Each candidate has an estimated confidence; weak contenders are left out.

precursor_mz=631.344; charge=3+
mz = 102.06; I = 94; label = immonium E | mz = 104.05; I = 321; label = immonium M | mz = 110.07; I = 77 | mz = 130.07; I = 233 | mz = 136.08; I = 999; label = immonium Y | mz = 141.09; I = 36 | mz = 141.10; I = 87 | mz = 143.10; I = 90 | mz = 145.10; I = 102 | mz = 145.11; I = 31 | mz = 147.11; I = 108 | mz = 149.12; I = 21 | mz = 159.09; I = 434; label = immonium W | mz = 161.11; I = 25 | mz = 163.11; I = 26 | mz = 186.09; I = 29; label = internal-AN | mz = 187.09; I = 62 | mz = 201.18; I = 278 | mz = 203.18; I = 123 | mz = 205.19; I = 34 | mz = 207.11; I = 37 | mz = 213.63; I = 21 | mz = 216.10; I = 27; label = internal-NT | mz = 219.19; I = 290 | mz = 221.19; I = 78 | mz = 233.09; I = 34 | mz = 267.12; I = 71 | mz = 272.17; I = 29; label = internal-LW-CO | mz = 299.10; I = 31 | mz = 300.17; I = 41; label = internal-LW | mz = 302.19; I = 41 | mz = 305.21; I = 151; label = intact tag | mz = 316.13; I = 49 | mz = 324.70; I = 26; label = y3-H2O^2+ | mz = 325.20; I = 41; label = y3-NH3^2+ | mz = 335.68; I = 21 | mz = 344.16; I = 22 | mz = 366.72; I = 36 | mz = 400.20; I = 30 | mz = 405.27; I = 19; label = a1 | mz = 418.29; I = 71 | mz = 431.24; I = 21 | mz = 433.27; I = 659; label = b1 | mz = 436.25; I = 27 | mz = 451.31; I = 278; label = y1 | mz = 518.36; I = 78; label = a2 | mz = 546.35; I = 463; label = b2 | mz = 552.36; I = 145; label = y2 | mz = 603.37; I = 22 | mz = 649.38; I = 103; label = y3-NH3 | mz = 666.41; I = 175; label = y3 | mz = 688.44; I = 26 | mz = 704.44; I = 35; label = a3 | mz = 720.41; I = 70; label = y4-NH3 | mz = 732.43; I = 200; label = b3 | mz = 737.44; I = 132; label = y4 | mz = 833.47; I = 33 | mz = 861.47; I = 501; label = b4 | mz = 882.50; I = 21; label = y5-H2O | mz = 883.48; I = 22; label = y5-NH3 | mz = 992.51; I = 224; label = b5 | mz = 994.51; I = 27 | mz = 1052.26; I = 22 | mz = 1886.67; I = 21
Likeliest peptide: (+304.21)-QLWEMYANTK(+304.21)
Match confidence: secure
Chemical formula: C72[13C]14H134N20[15N]2O23S | Explained intensity: 69% | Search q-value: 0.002 | From protein: Uncharacterized protein (PCOR1329_LOCUS7817, A0ABN9Q137) | Neutral mass: 1891.010 Da

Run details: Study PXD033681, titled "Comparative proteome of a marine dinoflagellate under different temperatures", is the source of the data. The analysed material came from Prorocentrum donghaiense. Conditions of this sample: material: cells; medium: K medium in filtered seawater (30 psu); itraq mix: 19, 22, 25 and 28 °C, two biological replicates each. The peptides result from digestion with trypsin. The spectra come from Q Exactive, and fragmentation was by HCD.